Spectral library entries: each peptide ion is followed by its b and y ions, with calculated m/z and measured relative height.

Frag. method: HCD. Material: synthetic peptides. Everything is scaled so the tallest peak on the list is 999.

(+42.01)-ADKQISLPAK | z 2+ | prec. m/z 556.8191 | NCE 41
147.1128[410] (y1)
218.1499[240] (y2)
229.0819[20] (b2)
315.2027[999] (y3)
357.1768[70] (b3)
428.2867[100] (y4)
442.7818[40] (y8++)
485.2354[80] (b4)
500.2953[30] (y9++)
515.3188[160] (y5)
598.3195[30] (b5)
628.4028[120] (y6)
685.3515[40] (b6)
756.4614[120] (y7)
798.4356[20] (b7)
999.5833[20] (y9)

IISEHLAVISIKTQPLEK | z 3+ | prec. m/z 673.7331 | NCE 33
147.1128[360] (y1)
227.1754[509] (b2)
276.1554[240] (y2)
314.2074[90] (b3)
358.2029[40] (y6++)
382.7187[50] (b7++)
389.2395[40] (y3)
422.2504[200] (y7++)
478.7924[40] (y8++)
486.2922[999] (y4)
522.3084[140] (y9++)
578.8505[50] (y10++)
580.3090[280] (b5)
614.3508[50] (y5)
663.9032[200] (y12++)
693.3930[250] (b6)
715.3985[629] (y6)
720.4453[190] (y13++)
764.4301[360] (b7)
767.4536[40] (b14++)
788.9747[360] (y14++)
843.4935[539] (y7)
853.4960[30] (y15++)
863.4985[529] (b8)
897.0120[739] (y16++)
953.5540[150] (y17++)
956.5775[180] (y8)
976.5826[120] (b9)
1043.6095[559] (y9)
1156.6936[340] (y10)
1255.7620[210] (y11)
1326.7991[340] (y12)
1439.8832[110] (y13)

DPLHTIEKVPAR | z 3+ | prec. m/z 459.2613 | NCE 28
172.1080[110] (y3++)
175.1190[80] (y1)
213.0870[70] (b2)
221.6423[50] (y4++)
246.1561[20] (y2)
285.6897[50] (y5++)
326.1711[40] (b3)
343.2088[999] (y3)
350.2110[20] (y6++)
403.7058[20] (b7++)
406.7531[10] (y7++)
442.2773[220] (y4)
457.2769[100] (y8++)
463.2299[50] (b4)
467.7533[40] (b8++)
517.2875[200] (b9++)
525.8063[330] (y9++)
564.2776[60] (b5)
570.3722[90] (y5)
582.3484[210] (y10++)
630.8748[20] (y11++)
677.3617[50] (b6)
699.4148[60] (y6)
806.4043[130] (b7)
812.4988[30] (y7)
913.5466[30] (y8)
934.4993[50] (b8)

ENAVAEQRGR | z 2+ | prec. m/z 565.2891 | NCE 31
175.1190[864] (y1)
232.1404[162] (y2)
244.0928[324] (b2)
315.1299[513] (b3)
414.1983[189] (b4)
443.7463[135] (y8++)
500.7678[999] (y9++)
516.3001[351] (y4)
645.3427[108] (y5)
716.3798[459] (y6)
815.4482[135] (y7)
886.4854[162] (y8)

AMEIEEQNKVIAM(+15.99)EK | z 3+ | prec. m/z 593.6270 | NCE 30
147.1128[190] (y1)
203.0849[380] (b2)
276.1554[95] (y2)
332.1275[190] (b3)
423.1908[48] (y3)
494.2279[190] (y4)
603.3134[143] (y10++)
607.3120[190] (y5)
667.8347[428] (y11++)
706.3804[95] (y6)
724.3767[619] (y12++)
788.8980[999] (y13++)
834.4753[48] (y7)
854.4182[95] (y14++)